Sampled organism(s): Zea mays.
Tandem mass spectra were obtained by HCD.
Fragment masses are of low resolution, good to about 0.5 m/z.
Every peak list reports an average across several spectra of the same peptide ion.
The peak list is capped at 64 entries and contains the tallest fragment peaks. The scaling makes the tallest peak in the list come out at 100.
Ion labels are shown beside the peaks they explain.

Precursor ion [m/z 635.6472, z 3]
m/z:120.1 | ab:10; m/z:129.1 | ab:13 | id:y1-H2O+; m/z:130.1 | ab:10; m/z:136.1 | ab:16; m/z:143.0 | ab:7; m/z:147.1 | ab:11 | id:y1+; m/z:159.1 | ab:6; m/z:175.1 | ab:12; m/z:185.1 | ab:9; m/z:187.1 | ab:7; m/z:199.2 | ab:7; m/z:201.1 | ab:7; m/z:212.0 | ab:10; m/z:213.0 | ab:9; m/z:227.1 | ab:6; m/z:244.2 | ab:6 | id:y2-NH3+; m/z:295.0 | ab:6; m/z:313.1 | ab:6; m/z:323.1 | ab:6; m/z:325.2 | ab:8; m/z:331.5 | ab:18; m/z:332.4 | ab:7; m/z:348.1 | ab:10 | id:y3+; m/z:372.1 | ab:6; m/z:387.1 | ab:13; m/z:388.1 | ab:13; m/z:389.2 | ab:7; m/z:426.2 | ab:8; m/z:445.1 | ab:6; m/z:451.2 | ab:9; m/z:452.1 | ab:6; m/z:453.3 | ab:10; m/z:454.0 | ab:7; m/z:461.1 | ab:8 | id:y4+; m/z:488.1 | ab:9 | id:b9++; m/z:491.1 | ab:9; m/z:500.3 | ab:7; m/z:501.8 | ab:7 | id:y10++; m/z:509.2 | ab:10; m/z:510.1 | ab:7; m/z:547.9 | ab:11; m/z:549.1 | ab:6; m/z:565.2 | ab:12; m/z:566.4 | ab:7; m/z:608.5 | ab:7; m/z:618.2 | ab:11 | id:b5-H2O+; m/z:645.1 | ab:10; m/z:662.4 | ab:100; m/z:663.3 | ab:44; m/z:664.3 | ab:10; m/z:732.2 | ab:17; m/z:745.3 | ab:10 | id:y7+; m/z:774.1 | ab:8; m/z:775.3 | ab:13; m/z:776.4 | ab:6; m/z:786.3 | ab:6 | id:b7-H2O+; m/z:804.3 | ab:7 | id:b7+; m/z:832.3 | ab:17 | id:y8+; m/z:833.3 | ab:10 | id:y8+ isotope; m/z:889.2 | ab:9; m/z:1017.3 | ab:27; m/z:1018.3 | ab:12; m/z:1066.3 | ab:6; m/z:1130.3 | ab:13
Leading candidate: EEM[Oxidation]ETPAVAVSGNLISNK [90%]
Modifications: oxidation on M3
Formula: C79H133N21O31S
Bond coverage: 8 of 17